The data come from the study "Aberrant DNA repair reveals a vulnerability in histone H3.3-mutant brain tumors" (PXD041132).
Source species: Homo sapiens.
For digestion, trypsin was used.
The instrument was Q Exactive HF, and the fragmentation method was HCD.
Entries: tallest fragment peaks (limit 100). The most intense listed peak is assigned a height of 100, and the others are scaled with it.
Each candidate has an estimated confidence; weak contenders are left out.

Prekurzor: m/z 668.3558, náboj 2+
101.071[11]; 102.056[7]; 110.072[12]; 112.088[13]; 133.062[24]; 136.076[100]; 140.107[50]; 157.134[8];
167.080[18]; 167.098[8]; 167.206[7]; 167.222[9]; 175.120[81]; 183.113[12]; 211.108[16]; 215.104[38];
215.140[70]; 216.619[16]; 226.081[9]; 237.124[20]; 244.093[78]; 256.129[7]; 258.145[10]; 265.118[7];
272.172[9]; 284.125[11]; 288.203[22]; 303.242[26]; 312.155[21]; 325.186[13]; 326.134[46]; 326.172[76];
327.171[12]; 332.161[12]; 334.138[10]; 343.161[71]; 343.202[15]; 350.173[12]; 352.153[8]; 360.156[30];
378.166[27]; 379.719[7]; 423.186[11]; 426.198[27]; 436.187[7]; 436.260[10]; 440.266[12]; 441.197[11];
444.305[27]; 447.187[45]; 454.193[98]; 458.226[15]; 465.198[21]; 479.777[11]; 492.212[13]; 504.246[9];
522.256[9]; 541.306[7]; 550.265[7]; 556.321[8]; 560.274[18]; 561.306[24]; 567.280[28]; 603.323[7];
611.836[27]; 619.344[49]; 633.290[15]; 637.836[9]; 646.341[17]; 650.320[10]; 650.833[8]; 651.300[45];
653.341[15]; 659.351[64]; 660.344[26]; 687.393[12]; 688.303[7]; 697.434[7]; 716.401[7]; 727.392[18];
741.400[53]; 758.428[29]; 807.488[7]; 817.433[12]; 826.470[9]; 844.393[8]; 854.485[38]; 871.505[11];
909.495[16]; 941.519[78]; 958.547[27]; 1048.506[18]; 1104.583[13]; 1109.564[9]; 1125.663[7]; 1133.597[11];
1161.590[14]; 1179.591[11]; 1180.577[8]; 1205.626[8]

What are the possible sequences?
[Acetyl]-ATYSLANERLR
Probability: 99%

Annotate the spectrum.
102.056 -> imm(E), 112.088 -> imm(R-NH3), 136.076 -> imm(Y), 175.120 -> y1, 215.104 -> b2, 288.203 -> y2, 334.138 -> internal TYS-H2O, 350.173 -> a3, 352.153 -> internal TYS, 360.156 -> b3-H2O, 378.166 -> b3, 379.719 -> y6++, 436.260 -> y7++, 444.305 -> y3, 447.187 -> b4-H2O, 465.198 -> b4, 479.777 -> y8++, 556.321 -> y4-NH3, 560.274 -> b5-H2O, 561.306 -> y9++, 603.323 -> y10-NH3++, 611.836 -> y10++, 659.351 -> prec-H2O++, 687.393 -> y5, 741.400 -> y6-NH3, 758.428 -> y6, 854.485 -> y7-NH3, 871.505 -> y7, 941.519 -> y8-NH3, 958.547 -> y8, 1048.506 -> b9, 1104.583 -> y9-NH3, 1133.597 -> a10, 1161.590 -> b10, 1205.626 -> y10-NH3

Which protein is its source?
Mediator of RNA polymerase II transcription subunit 11 (MED11, Q9P086), residues 2 to 12.

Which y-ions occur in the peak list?
y1, y2, y3, y5, y6, y7, y8, y9 and y10.

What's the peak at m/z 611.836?
You are looking at y10++ at m/z 611.836, which corresponds to the last 10 residues (TYSLANERLR), charge 2+.

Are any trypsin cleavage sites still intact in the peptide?
1, after R9.